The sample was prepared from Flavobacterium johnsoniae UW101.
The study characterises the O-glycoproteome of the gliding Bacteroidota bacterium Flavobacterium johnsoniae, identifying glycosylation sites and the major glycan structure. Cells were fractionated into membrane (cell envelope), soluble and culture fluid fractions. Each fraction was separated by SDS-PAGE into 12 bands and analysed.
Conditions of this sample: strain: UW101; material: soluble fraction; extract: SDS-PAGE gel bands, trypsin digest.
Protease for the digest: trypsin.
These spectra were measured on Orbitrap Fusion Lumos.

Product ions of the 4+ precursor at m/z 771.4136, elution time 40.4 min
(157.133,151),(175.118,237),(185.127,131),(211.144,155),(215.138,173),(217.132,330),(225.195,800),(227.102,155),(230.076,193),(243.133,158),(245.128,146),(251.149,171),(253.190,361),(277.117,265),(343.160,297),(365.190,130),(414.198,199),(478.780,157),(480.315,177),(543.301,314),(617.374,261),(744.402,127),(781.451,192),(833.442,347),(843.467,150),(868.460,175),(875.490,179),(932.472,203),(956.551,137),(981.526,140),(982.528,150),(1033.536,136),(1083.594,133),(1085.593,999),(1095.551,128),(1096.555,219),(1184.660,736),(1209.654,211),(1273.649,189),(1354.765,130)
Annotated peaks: y6 at 744.40; y11 at 1273.65; b2 +[Delta:H(2)C(2)]-LL at 253.19; b4 +IN at 480.32; b5 +H at 617.37; b7 +PE at 843.47; b8 +I at 956.55; b8(2+) at 478.78; b9 +E at 1085.59; b9(2+) at 543.30; b10 +V at 1184.66; b12 +VA at 1354.77; y7-CH4SO at 781.45; y11-CH4SO at 1209.65; a2 at 225.20; internal AI-CO at 157.13; internal AI at 185.13; internal EI-CO at 215.14; internal PE at 227.10; internal ND at 230.08; internal EI at 243.13; internal HL at 251.15; internal IND at 343.16; internal INH at 365.19; internal AIND at 414.20
Best match: [Delta:H(2)C(2)]-LLINHPEIEVVAINDIADNKTM[Oxidation]SHLIK (prob. 30%)
Measured neutral mass: 3081.625 Da